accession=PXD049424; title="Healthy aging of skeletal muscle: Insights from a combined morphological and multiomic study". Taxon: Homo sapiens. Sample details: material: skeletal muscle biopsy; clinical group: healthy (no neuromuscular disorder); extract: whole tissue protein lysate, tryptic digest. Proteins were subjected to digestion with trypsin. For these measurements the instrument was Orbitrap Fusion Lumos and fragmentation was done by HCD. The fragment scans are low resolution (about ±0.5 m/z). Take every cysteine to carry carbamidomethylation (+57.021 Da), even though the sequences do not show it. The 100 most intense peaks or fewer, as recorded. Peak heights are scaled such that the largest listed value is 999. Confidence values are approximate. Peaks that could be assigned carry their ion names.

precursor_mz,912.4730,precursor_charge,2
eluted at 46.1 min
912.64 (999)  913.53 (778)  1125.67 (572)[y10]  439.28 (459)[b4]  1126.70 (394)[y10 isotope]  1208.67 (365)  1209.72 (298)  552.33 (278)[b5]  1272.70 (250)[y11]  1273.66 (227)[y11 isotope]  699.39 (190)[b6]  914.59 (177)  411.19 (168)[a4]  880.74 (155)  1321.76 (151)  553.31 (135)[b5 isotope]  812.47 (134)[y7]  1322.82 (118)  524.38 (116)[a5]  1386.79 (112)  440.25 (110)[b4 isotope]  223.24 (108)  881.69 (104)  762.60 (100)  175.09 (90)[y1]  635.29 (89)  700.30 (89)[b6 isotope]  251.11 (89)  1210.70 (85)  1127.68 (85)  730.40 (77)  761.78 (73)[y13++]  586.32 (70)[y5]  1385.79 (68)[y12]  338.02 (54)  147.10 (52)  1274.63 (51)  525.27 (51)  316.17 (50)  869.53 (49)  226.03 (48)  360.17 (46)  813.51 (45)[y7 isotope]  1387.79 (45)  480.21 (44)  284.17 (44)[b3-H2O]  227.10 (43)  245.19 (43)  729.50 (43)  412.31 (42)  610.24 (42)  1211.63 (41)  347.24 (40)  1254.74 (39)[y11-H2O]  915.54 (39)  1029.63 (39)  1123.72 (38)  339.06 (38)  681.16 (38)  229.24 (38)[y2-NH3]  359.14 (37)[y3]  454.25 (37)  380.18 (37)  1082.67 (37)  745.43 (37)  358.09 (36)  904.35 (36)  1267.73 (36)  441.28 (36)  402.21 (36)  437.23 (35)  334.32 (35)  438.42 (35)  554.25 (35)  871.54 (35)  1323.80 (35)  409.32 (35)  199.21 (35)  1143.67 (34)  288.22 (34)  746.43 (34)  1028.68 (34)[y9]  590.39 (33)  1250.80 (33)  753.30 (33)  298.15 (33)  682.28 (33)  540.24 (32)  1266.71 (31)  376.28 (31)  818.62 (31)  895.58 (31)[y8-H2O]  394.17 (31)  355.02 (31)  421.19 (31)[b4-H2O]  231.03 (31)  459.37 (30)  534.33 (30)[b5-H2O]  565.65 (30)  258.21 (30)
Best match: TSIHIM[Oxidation]PDTPEINLAR
Assignment confidence: almost certain
Modifications: oxidation on M6
Precursor error: +3.7 ppm
Organism: Homo sapiens
Order taken from the database: T1-I3, D8-T9, P10-E11, I12-N13, L14-A15